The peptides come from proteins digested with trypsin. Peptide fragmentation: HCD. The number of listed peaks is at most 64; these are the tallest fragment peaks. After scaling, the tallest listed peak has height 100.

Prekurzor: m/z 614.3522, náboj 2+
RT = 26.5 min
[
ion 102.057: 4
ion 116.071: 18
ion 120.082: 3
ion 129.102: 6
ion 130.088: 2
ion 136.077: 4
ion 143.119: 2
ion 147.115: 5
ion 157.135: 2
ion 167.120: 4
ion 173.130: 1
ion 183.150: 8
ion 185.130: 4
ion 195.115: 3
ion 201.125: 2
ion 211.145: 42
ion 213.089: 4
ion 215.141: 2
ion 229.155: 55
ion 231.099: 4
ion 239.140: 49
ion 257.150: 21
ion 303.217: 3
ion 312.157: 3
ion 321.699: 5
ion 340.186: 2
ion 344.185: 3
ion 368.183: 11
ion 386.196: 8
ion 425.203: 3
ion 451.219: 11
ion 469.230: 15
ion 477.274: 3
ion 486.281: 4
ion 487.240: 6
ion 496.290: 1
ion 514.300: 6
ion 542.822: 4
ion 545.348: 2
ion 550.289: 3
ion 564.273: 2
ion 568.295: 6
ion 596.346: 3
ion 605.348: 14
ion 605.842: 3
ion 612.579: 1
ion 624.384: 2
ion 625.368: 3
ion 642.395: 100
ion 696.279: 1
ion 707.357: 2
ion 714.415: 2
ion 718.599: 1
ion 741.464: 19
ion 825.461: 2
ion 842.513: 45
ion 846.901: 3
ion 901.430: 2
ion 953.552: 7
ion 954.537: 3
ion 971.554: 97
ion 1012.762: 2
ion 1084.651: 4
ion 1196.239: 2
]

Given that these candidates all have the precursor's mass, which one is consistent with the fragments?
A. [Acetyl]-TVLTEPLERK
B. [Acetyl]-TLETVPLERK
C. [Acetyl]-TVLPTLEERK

It's B: [Acetyl]-TLETVPLERK.

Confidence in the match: 0.99
Marked peaks: immonium E = 102.06, a1 = 116.07, y1-H2O = 129.10, y1-NH3 = 130.09, y1 = 147.12, internal-TV-CO = 173.13, internal-PL-CO = 183.15, internal-TV = 201.13, internal-PL = 211.15, internal-ET-H2O = 213.09, a2 = 229.16, internal-ET = 231.10, b2-H2O = 239.14, b2 = 257.15, y2 = 303.22, y5 2+ = 321.70, internal-PLE = 340.19, internal-LET = 344.19, b3-H2O = 368.18, b3 = 386.20, b4-H2O = 469.23, y8-H2O 2+ = 477.27, y8 2+ = 486.28, b4 = 487.24, internal-PLER = 496.29, y9 2+ = 542.82, y4 = 545.35, b5-H2O = 568.30, prec-H2O 2+ = 605.35, prec-NH3 2+ = 605.84, y5-H2O = 624.38, y5-NH3 = 625.37, y5 = 642.40, y6 = 741.46, y7 = 842.51, y8-H2O = 953.55, y8-NH3 = 954.54, y8 = 971.55, y9 = 1084.65